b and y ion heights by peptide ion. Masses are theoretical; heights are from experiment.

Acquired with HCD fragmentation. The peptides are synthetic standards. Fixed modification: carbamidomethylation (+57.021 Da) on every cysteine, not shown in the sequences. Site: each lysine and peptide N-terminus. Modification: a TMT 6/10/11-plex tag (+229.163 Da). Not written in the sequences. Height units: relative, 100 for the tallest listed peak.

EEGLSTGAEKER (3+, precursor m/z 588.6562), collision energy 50
<peaks>
m=1276.706 h=3 (y10)
m=1106.600 h=7 (y8)
m=1019.568 h=5 (y7)
m=918.521 h=6 (y6)
m=903.462 h=6 (b7)
m=846.441 h=7 (b6)
m=745.393 h=12 (b5)
m=661.419 h=4 (y3)
m=658.361 h=23 (b4)
m=545.277 h=84 (b3)
m=488.255 h=37 (b2)
m=359.213 h=36 (b1)
m=331.213 h=31 (y3 2+)
m=304.162 h=6 (y2)
m=175.119 h=100 (y1)
</peaks>

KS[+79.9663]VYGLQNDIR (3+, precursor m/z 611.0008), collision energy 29
<peaks>
m=1077.569 h=4 (y9)
m=978.500 h=8 (y8)
m=828.942 h=1 (b10 2+)
m=815.437 h=5 (y7)
m=772.400 h=32 (b9 2+)
m=714.886 h=7 (b8 2+)
m=657.865 h=3 (b7 2+)
m=645.331 h=2 (y5)
m=593.836 h=6 (b6 2+)
m=587.428 h=2 (b1)
m=537.293 h=4 (b5 2+)
m=508.783 h=7 (b4 2+)
m=427.251 h=5 (b3 2+)
m=377.717 h=10 (b2 2+)
m=294.218 h=9 (b1 2+)
m=288.203 h=100 (y2)
m=175.119 h=13 (y1)
</peaks>

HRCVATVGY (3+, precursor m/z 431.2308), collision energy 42
<peaks>
m=954.514 h=6 (b6)
m=853.466 h=11 (b5)
m=782.429 h=8 (b4)
m=683.361 h=2 (b3)
m=555.806 h=1 (b8 2+)
m=527.295 h=3 (b7 2+)
m=523.330 h=6 (b2)
m=477.761 h=24 (b6 2+)
m=427.237 h=51 (b5 2+)
m=391.718 h=32 (b4 2+)
m=367.229 h=10 (b1)
m=342.184 h=30 (b3 2+)
m=262.169 h=15 (b2 2+)
m=239.103 h=27 (y2)
m=182.081 h=100 (y1)
</peaks>

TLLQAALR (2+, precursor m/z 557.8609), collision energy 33
<peaks>
m=940.603 h=17 (b7)
m=827.519 h=50 (b6)
m=784.504 h=17 (y7)
m=756.482 h=33 (b5)
m=685.445 h=17 (b4)
m=444.302 h=17 (b2)
m=331.218 h=33 (b1)
m=175.119 h=100 (y1)
</peaks>

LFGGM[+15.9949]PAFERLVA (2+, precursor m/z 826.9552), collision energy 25
<peaks>
m=1310.656 h=21 (y12)
m=1195.602 h=7 (b9)
m=1163.588 h=9 (y11)
m=1066.559 h=4 (b8)
m=902.509 h=16 (y8)
m=782.431 h=100 (b12 2+)
m=751.401 h=18 (b5)
m=732.897 h=19 (b11 2+)
m=676.355 h=33 (b10 2+)
m=604.366 h=3 (b4)
m=587.351 h=3 (y5)
m=547.344 h=4 (b3)
m=490.323 h=21 (b2)
m=458.309 h=16 (y4)
m=343.254 h=39 (b1)
m=189.123 h=2 (y2)
</peaks>